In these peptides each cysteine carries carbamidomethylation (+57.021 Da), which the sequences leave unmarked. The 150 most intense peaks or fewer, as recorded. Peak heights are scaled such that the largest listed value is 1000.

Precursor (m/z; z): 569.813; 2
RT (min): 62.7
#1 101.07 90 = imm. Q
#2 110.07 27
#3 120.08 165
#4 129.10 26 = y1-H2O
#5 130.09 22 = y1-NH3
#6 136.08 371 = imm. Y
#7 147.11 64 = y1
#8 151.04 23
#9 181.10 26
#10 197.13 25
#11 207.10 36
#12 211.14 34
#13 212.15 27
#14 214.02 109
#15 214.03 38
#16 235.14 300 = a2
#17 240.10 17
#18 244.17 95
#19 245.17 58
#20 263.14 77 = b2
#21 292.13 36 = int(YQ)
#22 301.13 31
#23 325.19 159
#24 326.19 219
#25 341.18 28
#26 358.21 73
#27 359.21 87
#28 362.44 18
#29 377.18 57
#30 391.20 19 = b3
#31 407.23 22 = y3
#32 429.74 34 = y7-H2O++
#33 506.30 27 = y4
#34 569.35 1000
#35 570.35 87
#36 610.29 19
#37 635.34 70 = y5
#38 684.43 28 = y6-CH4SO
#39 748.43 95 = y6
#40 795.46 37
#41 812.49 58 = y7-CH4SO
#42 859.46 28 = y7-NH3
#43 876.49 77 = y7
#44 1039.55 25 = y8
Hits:
1) VYQLEVM(ox)LK - 0.99
Molecular formula: C52H87N11O15S | Theoretical neutral mass: 1137.6104 Da | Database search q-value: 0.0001 | Taxon: Mus musculus

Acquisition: The sample was obtained from Mus musculus. The digest was prepared with trypsin. The experiment used Q Exactive HF as its mass spectrometer.